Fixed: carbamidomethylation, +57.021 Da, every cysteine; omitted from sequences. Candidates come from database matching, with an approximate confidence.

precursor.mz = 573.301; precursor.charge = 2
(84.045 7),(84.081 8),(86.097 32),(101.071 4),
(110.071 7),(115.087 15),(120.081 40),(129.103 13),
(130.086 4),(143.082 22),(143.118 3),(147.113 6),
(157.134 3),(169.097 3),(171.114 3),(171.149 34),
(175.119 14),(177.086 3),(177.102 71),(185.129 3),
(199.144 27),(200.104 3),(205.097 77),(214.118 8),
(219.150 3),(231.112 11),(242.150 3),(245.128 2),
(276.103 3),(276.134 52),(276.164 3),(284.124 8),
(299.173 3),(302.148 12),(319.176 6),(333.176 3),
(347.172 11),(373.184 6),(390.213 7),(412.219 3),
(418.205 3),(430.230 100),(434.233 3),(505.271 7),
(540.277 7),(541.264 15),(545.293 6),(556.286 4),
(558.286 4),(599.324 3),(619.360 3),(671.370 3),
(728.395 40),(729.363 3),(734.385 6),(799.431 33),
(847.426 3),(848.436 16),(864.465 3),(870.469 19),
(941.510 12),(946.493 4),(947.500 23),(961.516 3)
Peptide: GFAAAGIQPGEK
Match probability: 99%
Mods: none; Elemental formula: C51H80N14O16; Intensity explained: 75%; Precursor neutral mass: 1144.587 Da
Peak assignments: 84.045 = imm. E-H2O, 84.081 = imm. K-NH3, 86.097 = imm. L/I, 101.071 = imm. Q, 115.087 = internal-AA-CO, 120.081 = imm. F, 129.103 = y1-H2O, 130.086 = y1-NH3, 143.082 = internal-AA, 143.118 = internal-GI-CO, 147.113 = y1, 171.114 = internal-GI, 177.102 = a2, 200.104 = internal-AAG, 205.097 = b2, 214.118 = internal-AAA, 242.150 = internal-IQ, 276.134 = b3, 284.124 = internal-PGE, 299.173 = internal-GIQ, 319.176 = a4, 333.176 = y3, 347.172 = b4, 390.213 = a5, 412.219 = y4-H2O, 418.205 = b5, 430.230 = y4, 540.277 = y5-H2O, 541.264 = y5-NH3, 558.286 = y5, 671.370 = y6, 728.395 = y7, 799.431 = y8, 870.469 = y9, 941.510 = y10
Probable second peptide in the scan: VVVNDLAGTTR (2+, m/z 572.82): 175.119 = y1, 199.144 = b2, 276.164 = y2, 434.233 = y4, 505.271 = y5, 847.426 = y8, 946.493 = y9

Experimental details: Organism of origin: Microbacterium sp. Experimental condition: strain: HG3. Cleavage enzyme: trypsin. Data acquired on Q Exactive HF.